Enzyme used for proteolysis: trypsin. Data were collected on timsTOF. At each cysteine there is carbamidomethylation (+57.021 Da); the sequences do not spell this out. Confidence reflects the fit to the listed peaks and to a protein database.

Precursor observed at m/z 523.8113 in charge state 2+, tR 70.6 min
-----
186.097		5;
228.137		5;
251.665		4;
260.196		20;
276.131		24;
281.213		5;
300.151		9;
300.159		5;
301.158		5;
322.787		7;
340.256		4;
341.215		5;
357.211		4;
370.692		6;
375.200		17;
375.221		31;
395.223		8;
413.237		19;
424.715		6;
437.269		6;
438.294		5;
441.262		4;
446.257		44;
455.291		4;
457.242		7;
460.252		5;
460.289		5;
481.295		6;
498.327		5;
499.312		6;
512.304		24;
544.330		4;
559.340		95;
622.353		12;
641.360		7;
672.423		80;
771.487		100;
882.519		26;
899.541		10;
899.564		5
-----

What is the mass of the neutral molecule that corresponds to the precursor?
Multiplying (m/z − 1.00728) by 2 gives a neutral mass of 1045.608 Da.

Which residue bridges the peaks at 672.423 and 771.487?
The step is 99.064; valine (V) has residue mass 99.068 and matches it.

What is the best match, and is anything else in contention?
FQVLLADLK
Chance of being right: 99%
Close rivals: nothing close

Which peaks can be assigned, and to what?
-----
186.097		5 [?];
228.137		5 [?];
251.665		4 [?];
260.196		20 [y2];
276.131		24 [b2];
281.213		5 [?];
300.151		9 [internal LAD];
300.159		5 [?];
301.158		5 [?];
322.787		7 [?];
340.256		4 [?];
341.215		5 [internal QVL];
357.211		4 [y3-H2O];
370.692		6 [?];
375.200		17 [b3];
375.221		31 [y3];
395.223		8 [?];
413.237		19 [internal LLAD];
424.715		6 [?];
437.269		6 [?];
438.294		5 [?];
441.262		4 [?];
446.257		44 [y4];
455.291		4 [?];
457.242		7 [?];
460.252		5 [?];
460.289		5 [?];
481.295		6 [?];
498.327		5 [?];
499.312		6 [?];
512.304		24 [?];
544.330		4 [?];
559.340		95 [y5];
622.353		12 [?];
641.360		7 [?];
672.423		80 [y6];
771.487		100 [y7];
882.519		26 [y8-NH3];
899.541		10 [y8];
899.564		5 [?]
-----

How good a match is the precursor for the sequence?
m/z (calc) = 523.8159; error = -8.7 ppm.

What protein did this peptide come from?
COMM domain-containing protein 4 (COMMD4, Q5E9V6), residues 181 to 189.

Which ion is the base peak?
Peak at m/z 771.487, assigned y7: the last 7 residues (VLLADLK), charge 1+.

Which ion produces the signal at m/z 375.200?
You are looking at b3 at m/z 375.200, which corresponds to the first 3 residues (FQV), charge 1+.